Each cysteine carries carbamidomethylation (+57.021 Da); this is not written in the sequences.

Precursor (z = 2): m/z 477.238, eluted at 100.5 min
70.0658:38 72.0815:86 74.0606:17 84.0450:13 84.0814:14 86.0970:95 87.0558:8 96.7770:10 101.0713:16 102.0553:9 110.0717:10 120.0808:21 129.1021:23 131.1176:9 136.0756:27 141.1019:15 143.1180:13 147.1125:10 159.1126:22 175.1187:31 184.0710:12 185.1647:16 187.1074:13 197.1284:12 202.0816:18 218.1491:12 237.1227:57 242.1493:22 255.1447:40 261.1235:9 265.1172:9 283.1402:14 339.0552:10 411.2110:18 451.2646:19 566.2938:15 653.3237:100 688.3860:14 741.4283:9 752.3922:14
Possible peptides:
#1 GGSVSDYIR: 0.99
Calculated mass: 952.4614 Da
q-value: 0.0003
Peptide ends: one end was not made by the enzyme
Order taken from the database: G1-S3, Y7-I8
Peak labels:
72.0815,Imm-V
86.0970,Imm-L/I
87.0558,a2
136.0756,Imm-Y
159.1126,int(SV-CO)
175.1187,y1
184.0710,b3-H2O
187.1074,int(SV)
202.0816,b3
283.1402,b4-H2O
411.2110,y7-H2O^2+
451.2646,y3
566.2938,y4
653.3237,y5
752.3922,y6

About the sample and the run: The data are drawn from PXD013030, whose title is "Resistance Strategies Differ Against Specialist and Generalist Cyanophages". Recorded for this sample: organism: Synechococcus; treatment: cyanophage infection. The digestion used trypsin. Run on Q Exactive, fragmented with HCD.